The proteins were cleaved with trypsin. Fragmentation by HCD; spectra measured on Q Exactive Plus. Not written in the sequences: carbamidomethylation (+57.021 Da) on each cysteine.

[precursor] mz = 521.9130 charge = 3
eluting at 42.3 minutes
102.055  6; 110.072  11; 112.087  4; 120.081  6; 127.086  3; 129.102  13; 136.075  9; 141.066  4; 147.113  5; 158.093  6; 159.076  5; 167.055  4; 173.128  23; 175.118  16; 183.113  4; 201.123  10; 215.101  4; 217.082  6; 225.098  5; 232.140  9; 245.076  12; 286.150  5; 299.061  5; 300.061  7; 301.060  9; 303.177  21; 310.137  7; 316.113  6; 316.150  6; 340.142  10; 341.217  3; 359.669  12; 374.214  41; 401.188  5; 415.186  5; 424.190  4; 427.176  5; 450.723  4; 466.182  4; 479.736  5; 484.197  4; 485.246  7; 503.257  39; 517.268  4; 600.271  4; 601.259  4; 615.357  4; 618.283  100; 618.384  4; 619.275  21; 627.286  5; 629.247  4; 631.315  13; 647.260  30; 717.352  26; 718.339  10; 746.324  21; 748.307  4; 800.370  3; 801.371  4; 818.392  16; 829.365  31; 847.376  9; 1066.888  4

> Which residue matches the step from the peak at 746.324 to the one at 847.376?
The residue matching the gap of 101.052 is threonine (T), residue mass 101.048.

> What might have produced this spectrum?
AMHSGYVTVDEAAGR 0.99

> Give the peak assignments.
102.055 imm E, 110.072 imm H, 112.087 imm R-NH3, 136.075 imm Y, 158.093 y1-NH3, 173.128 int(VT-CO), 175.118 y1, 183.113 int(VT-H2O), 201.123 int(VT), 215.101 int(VD), 217.082 int(DE-CO), 225.098 int(HS), 232.140 y2, 245.076 int(DE), 286.150 y3-NH3, 303.177 y3, 316.113 int(DEA), 316.150 int(TVD), 340.142 b3, 374.214 y4, 401.188 y8-NH3(2+), 415.186 b8-H2O(2+), 424.190 b8(2+), 427.176 b4, 450.723 y9-NH3(2+), 466.182 b5-H2O, 484.197 b5, 485.246 y5-H2O, 503.257 y5, 600.271 y6-H2O, 601.259 y6-NH3, 618.283 y6, 629.247 b6-H2O, 647.260 b6, 717.352 y7, 746.324 b7, 801.371 y8-NH3, 818.392 y8, 829.365 b8-H2O, 847.376 b8

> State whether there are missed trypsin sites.
None present.

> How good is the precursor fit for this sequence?
The error is +1.6 ppm, given a calculated m/z of 521.9122.